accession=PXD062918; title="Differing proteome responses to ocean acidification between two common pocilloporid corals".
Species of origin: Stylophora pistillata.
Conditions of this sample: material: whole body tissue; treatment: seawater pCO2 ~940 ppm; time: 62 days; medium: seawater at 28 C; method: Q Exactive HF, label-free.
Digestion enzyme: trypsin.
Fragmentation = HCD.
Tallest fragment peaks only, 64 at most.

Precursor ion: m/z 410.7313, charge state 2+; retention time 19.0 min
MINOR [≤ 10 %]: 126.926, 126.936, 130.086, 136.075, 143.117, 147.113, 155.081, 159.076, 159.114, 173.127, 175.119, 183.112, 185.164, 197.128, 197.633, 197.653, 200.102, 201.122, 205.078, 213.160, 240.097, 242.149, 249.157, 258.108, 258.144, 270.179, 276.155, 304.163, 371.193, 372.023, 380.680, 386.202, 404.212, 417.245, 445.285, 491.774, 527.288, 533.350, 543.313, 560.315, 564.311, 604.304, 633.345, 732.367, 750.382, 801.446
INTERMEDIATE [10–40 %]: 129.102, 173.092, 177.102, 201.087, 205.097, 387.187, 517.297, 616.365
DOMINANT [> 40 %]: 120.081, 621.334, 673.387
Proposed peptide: FGVIQEK
Est. probability: 0.99
Mods: none | Formula: C38H61N9O11 | Monoisotopic mass: 819.4491 Da | Error: -1.2 ppm | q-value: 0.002 | Taxon: Stylophora pistillata | Observed mass: 819.448 Da | Order taken from the database: none
Labelled peaks:
m/z 147.11: y(1) +K
m/z 276.16: y(2) +E
m/z 404.21: y(3) +Q
m/z 517.30: y(4) +I
m/z 616.37: y(5) +V
m/z 673.39: y(6) +G
m/z 205.10: b(2) +FG
m/z 304.16: b(3) +V
m/z 417.25: b(4) +I
m/z 129.10: y(1)-H2O
m/z 130.09: y(1)-NH3
m/z 258.14: y(2)-H2O
m/z 386.20: y(3)-H2O
m/z 387.19: y(3)-NH3
m/z 177.10: a(2)
m/z 185.16: int(VI-CO)
m/z 213.16: int(VI)
m/z 240.10: int(QE-H2O)
m/z 242.15: int(IQ)
m/z 258.11: int(QE)
m/z 270.18: int(GVI)
m/z 371.19: int(IQE)
m/z 120.08: immonium F